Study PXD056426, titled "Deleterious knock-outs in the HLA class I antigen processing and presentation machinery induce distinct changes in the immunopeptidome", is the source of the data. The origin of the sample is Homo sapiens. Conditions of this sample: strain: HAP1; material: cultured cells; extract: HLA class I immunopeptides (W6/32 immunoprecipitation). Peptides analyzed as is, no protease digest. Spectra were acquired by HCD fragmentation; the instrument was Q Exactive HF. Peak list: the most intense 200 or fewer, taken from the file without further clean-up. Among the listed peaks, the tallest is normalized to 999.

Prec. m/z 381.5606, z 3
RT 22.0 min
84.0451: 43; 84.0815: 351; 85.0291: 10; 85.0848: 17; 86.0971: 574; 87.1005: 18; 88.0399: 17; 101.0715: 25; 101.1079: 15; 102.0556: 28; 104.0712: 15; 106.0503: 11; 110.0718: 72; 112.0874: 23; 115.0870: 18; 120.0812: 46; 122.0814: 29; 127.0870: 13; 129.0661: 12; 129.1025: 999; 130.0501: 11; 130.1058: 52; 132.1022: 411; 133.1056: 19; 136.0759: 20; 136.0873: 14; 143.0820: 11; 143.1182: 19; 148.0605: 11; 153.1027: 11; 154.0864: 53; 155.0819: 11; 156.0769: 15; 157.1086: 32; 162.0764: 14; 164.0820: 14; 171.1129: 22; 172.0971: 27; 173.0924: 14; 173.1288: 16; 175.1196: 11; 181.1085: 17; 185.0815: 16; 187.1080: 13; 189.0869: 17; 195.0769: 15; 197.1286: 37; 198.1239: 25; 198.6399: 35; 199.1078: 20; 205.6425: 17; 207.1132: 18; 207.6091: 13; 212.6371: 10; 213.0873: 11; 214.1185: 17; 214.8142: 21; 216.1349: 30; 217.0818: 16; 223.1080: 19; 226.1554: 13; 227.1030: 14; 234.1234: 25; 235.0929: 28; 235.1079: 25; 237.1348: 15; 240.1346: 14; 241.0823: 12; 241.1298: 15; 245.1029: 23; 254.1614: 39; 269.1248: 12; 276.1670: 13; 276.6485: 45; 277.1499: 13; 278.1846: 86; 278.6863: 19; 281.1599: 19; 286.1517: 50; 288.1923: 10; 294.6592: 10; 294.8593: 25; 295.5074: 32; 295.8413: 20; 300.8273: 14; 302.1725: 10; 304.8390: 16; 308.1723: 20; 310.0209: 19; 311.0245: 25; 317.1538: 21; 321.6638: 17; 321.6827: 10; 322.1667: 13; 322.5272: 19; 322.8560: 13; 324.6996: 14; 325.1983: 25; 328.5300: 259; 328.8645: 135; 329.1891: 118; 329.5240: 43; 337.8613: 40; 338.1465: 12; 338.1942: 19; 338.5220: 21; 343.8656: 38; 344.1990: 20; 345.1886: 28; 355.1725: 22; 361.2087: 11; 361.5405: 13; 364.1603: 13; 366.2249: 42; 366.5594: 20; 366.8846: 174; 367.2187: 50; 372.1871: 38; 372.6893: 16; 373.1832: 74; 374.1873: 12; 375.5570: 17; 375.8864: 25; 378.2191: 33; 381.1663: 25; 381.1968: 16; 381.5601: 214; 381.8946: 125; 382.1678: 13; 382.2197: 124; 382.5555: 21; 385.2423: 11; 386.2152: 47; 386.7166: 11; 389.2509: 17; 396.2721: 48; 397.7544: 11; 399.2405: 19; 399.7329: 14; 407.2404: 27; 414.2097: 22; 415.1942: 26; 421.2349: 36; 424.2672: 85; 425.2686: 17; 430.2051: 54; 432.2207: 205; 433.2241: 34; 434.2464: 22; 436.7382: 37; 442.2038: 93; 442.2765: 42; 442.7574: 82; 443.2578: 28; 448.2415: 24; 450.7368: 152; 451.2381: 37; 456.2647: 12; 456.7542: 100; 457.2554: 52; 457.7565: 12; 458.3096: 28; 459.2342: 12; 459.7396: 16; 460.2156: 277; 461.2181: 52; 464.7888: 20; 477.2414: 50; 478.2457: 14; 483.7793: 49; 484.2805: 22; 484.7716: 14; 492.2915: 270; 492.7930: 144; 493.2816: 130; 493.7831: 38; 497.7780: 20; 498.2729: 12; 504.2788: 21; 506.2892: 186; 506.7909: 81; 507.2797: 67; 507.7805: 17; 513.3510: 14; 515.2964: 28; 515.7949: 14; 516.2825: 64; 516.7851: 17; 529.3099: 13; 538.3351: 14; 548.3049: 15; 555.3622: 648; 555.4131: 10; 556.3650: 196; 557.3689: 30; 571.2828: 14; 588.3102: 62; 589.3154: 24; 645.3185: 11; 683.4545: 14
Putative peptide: RESSKPRAVL (prob. 0.99)
Modifications: none | Chemical formula: C48H87N17O15 | Explained intensity: 44% | Backbone bonds with an ion: 9 of 9 | From protein: Serine/threonine-protein phosphatase 2A 55 kDa regulatory subunit B gamma isoform (PPP2R2C, Q9Y2T4) | Position in protein: 379-388 | Species: Homo sapiens | Precursor neutral mass: 1141.660 Da
Fragment assignments:
| m/z | ion |
|---|---|
| 84.0451 | Imm-E-H2O |
| 84.0815 | Imm-K-NH3 |
| 85.0848 | Imm-K-NH3 M+1 |
| 86.0971 | Imm-L/I |
| 87.1005 | Imm-L/I M+1 |
| 101.1079 | Imm-K |
| 102.0556 | Imm-E |
| 112.0874 | Imm-R-NH3 |
| 132.1022 | y(1) |
| 133.1056 | y(1) M+1 |
| 269.1248 | b(2)-NH3 |
| 278.1846 | y(5)++ |
| 278.6863 | y(5)++ M+1 |
| 286.1517 | b(2) |
| 294.6592 | b(5)++ |
| 325.1983 | internal-PRA |
| 329.5240 | y(9)+++ |
| 345.1886 | a(3) |
| 355.1725 | b(3)-H2O |
| 373.1832 | b(3) |
| 374.1873 | b(3) M+1 |
| 375.5570 | parent-H2O+++ |
| 375.8864 | parent-NH3+++ |
| 381.5601 | parent+++ |
| 381.8946 | parent+++ M+1 |
| 421.2349 | b(7)++ |
| 424.2672 | internal-PRAV |
| 425.2686 | internal-PRAV M+1 |
| 432.2207 | a(4) |
| 433.2241 | a(4) M+1 |
| 442.2038 | b(4)-H2O |
| 448.2415 | b(8)-NH3++ |
| 456.7542 | b(8)++ |
| 457.2554 | b(8)++ M+1 |
| 457.7565 | b(8)++ M+2 |
| 458.3096 | y(4) |
| 460.2156 | b(4) |
| 461.2181 | b(4) M+1 |
| 497.7780 | b(9)-NH3++ |
| 506.2892 | b(9)++ |
| 506.7909 | b(9)++ M+1 |
| 538.3351 | y(5)-NH3 |
| 555.3622 | y(5) |
| 556.3650 | y(5) M+1 |
| 557.3689 | y(5) M+2 |
| 571.2828 | b(5)-NH3 |
| 588.3102 | b(5) |
| 589.3154 | b(5) M+1 |
| 683.4545 | y(6) |